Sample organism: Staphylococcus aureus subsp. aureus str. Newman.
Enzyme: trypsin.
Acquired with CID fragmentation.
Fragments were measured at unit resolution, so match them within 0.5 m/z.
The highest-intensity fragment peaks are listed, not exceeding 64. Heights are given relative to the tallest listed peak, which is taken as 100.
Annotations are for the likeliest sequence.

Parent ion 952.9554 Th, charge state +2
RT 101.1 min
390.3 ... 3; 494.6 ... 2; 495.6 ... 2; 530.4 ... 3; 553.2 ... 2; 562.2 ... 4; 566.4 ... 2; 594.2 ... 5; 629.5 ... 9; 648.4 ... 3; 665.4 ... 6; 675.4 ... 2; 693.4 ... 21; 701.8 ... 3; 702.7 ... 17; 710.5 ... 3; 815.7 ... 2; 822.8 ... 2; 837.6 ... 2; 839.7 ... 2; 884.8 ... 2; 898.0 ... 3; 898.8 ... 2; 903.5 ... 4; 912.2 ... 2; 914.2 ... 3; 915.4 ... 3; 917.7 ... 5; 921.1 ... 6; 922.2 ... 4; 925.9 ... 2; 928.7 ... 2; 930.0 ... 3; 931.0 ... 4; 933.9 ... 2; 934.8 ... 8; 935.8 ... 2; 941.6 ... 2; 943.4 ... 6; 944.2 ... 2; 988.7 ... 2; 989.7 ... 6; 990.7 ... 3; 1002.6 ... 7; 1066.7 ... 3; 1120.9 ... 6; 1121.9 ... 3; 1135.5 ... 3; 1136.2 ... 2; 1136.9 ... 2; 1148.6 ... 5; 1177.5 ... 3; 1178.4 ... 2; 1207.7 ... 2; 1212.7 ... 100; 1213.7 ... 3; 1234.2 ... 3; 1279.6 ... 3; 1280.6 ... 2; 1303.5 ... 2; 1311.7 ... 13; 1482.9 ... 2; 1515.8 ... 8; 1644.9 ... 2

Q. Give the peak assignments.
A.
b3	390.3
a5	566.4
b5	594.2
a6	665.4
b6-H2O	675.4
b6	693.4
y6	710.5
b8	903.5
y8	1002.6
b9	1066.7
y10	1212.7
y10 isotope	1213.7
y11	1311.7
y13	1515.8
y14	1644.9

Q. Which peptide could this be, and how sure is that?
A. M(ox)LEGFVPIYESTVM(ox)EK [confident, 99%]

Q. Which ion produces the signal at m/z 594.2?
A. The signal at m/z 594.2 corresponds to b5, namely the first 5 residues (MLEGF), charge 1+.

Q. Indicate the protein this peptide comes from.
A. Glutamyl-tRNA(Gln) amidotransferase subunit A (gatA, A6QIC8), residues 95 to 110.

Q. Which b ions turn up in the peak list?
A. b3, b5, b6, b8 and b9.